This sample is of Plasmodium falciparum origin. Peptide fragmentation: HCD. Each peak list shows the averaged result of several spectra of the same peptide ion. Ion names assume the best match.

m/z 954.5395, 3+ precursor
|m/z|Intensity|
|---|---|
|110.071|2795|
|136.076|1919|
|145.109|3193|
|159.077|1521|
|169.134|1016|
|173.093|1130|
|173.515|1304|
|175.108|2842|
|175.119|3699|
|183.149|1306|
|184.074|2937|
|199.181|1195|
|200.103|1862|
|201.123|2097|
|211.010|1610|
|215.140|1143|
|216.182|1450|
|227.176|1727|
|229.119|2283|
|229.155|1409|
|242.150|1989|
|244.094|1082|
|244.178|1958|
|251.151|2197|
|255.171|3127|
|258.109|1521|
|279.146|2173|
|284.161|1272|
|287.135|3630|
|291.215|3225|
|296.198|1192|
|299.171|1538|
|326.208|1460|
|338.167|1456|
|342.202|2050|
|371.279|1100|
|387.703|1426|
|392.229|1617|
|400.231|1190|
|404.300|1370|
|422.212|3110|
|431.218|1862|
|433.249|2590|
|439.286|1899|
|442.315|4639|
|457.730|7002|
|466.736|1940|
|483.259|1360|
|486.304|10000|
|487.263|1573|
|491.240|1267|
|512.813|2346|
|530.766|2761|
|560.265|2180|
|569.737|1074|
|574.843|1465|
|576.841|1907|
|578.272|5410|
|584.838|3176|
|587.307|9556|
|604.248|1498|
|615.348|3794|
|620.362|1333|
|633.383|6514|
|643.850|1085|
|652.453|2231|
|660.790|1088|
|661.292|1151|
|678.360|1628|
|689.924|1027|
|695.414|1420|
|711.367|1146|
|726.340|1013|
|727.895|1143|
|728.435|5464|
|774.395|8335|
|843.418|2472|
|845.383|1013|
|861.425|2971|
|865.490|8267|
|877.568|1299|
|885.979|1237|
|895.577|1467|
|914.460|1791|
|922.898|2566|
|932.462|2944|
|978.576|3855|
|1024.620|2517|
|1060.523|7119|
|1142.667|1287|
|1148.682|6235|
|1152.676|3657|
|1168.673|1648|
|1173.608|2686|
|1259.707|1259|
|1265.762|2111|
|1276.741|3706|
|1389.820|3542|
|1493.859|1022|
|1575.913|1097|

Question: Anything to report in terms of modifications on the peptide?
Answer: Yes, this peptide carries an iTRAQ 4-plex tag on the N-terminus and carbamidomethylation on C3.

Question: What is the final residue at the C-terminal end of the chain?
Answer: That is arginine (R).

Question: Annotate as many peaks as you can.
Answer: 175.119 y1 +R, 486.304 y4 +PTL, 615.348 y5 +E, 728.435 y6 +L, 865.490 y7 +H, 433.249 y7 2+, 978.576 y8 +L, 1148.682 y10 +GL, 574.843 y10 2+, 1276.741 y11 +Q, 1389.820 y12 +L, 695.414 y12 2+, 1575.913 y14 +SV, 1142.667 y21 2+, 244.178 b1 +[+144.1021]-V, 491.240 b3 +SC[+57.0215], 578.272 b4 +S, 774.395 b6 +PV, 861.425 b7 +S, 932.462 b8 +A, 1060.523 b9 +Q, 1173.608 b10 +L, 299.171 y5-H2O 2+, 1259.707 y11-NH3, 560.265 b4-H2O, 843.418 b7-H2O, 914.460 b8-H2O, 216.182 a1, 159.077 internal SA, 199.181 internal LL-CO, 200.103 internal AQ, 201.123 internal LS, 215.140 internal TL, 227.176 internal LL, 242.150 internal QL, 251.151 internal LH, 284.161 internal SPV, 287.135 internal SAQ, 483.259 internal PVSAQ, 110.071 immonium H, 145.109 cleaved tag

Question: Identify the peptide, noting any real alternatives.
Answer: [+144.1021]-VSC[+57.0215]SPVSAQLLSVLQGLLHLEPTLR, probability 99%

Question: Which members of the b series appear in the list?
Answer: b1, b3, b4, b6, b7, b8, b9 and b10.

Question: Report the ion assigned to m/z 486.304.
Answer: The ion y4 accounts for m/z 486.304: the last 4 residues (PTLR), charge 1+.